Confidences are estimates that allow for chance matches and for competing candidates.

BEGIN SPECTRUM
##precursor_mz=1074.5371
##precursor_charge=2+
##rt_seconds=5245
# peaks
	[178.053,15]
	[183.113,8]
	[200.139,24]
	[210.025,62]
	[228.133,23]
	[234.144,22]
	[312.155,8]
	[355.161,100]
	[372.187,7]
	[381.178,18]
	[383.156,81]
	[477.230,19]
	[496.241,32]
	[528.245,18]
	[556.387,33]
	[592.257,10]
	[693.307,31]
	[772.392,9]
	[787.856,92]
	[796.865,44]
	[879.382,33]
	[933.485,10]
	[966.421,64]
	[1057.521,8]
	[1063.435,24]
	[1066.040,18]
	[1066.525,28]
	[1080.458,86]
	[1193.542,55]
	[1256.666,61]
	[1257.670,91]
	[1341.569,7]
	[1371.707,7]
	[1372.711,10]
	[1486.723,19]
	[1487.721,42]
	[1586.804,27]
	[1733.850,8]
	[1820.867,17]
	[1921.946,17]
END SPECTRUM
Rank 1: QVTSFVDDPNLSC[Carbamidomethyl]EPALKK - 0.90
Modified residues: carbamidomethylation on C13
Monoisotopic mass: 2147.0569 Da
Bond coverage: 5 of 18
Order taken from the database: Q1-V2, T3-V6, P9-E14, P15-K19
Peak annotations: 200.139 a2; 228.133 b2; 312.155 b3-NH3; 556.387 y5; 1066.040 precursor-NH3++; 1256.666 y11; 1257.670 y11 13C; 1371.707 y12; 1372.711 y12 13C; 1486.723 y13

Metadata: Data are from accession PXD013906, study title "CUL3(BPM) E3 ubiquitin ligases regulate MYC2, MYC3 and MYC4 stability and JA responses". Source species: Arabidopsis thaliana. Sample conditions: material: seedlings; genotype: 35S:GFP-BPM6 overexpression; extract: co-immunoprecipitation. Digestion enzyme: trypsin. The instrument used was Q Exactive.